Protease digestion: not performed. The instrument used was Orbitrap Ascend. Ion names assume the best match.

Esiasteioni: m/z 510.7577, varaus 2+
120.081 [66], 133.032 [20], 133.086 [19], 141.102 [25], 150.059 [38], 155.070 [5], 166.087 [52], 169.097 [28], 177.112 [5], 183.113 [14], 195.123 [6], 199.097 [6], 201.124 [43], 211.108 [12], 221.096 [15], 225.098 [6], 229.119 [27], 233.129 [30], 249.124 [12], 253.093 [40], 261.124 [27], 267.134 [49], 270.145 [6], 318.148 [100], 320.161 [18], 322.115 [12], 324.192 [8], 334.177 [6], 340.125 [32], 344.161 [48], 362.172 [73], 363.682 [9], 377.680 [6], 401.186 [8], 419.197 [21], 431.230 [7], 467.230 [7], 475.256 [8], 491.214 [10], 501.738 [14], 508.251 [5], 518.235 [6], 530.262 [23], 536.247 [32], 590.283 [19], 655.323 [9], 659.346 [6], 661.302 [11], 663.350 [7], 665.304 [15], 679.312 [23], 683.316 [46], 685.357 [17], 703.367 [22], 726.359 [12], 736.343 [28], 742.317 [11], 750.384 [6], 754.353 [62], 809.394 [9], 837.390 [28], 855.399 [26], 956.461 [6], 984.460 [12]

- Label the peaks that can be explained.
  150.059 [y1+], 221.096 [y2+], 318.148 [y3+], 419.197 [y4+], 679.312 [y6+], 229.119 [b2+], 703.367 [b6+], 401.186 [y4-H2O+], 661.302 [y6-H2O+], 211.108 [b2-H2O+], 324.192 [b3-H2O+], 685.357 [b6-H2O+], 201.124 [a2+], 270.145 [internal TPA], 344.161 [internal PYT-H2O], 362.172 [internal PYT], 475.256 [internal IPYT], 530.262 [internal PYTPA]

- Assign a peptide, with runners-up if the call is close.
  * EVIPYTPAM	almost certain
Likely also present: DHSPVFATF/2 at m/z 510.74, with 166.087 [y1+], 253.093 [b2+], 267.134 [y2+], 340.125 [b3+], 536.247 [b5+], 683.316 [b6+], 754.353 [b7+], 855.399 [b8+]